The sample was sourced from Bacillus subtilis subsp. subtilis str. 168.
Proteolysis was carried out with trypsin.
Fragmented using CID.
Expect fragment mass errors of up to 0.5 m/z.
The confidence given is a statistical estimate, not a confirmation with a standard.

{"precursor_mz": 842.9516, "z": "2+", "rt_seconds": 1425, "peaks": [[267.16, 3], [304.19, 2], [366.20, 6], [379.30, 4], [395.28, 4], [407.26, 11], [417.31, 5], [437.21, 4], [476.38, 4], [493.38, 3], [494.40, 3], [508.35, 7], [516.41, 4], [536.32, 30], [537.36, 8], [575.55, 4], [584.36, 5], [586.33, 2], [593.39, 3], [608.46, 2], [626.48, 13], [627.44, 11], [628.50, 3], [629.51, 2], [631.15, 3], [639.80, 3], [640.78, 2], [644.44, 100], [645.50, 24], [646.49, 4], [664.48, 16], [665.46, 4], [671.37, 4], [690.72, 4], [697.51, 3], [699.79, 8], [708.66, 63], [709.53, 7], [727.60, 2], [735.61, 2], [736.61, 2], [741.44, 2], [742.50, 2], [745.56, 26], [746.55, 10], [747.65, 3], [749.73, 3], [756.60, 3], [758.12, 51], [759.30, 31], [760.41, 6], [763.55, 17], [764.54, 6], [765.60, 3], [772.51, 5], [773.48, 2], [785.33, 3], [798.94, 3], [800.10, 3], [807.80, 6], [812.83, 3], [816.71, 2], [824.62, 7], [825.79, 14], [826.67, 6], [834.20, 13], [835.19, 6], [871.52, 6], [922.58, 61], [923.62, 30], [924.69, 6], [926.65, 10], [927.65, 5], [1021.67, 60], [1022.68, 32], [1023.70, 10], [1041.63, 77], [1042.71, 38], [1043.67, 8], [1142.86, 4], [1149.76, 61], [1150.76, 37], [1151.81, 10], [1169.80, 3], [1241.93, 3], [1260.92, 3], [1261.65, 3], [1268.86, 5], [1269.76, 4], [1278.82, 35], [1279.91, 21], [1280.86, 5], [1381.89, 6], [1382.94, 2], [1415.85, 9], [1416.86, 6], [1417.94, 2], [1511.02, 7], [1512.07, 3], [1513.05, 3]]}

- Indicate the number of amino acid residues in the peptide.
  Its length is 14 residues.

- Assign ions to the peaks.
  y2+ 304.19, a4+ 379.30, b4+ 407.26, y3+ 417.31, a5+ 508.35, y4+ 516.41, b5+ 536.32, b5+ 13C 537.36, y5-H2O+ 626.48, y5+ 644.44, y5+ 13C 645.50, b6+ 664.48, b6+ 13C 665.46, y11++ 708.66, y6-H2O+ 741.44, y6-NH3+ 742.50, b7-H2O+ 745.56, y12++ 758.12, b7+ 763.55, b7+ 13C 764.54, precursor-H2O++ 834.20, y7+ 922.58, y7+ 13C 923.62, b8+ 926.65, b8+ 13C 927.65, y8+ 1021.67, y8+ 13C 1022.68, b9+ 1041.63, b9+ 13C 1042.71, y9+ 1149.76, y9+ 13C 1150.76, b10+ 1169.80, b11+ 1268.86, b11+ 13C 1269.76, y10+ 1278.82, y10+ 13C 1279.91, b12+ 1381.89, b12+ 13C 1382.94, y11+ 1415.85, y11+ 13C 1416.86, b13+ 1511.02, b13+ 13C 1512.07

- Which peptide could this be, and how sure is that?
  AVVHEKVYDQVLER - confident, 99%

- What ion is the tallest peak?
  That peak, m/z 644.44, is y5+: the last 5 residues (QVLER), charge 1+.

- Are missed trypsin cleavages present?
  missed=1; after K6.

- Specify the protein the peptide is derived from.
  1-pyrroline-5-carboxylate dehydrogenase 2 (putC, P94391), residues 326 to 339.

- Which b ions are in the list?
  b4, b5, b6, b7, b8, b9, b10, b11, b12 and b13.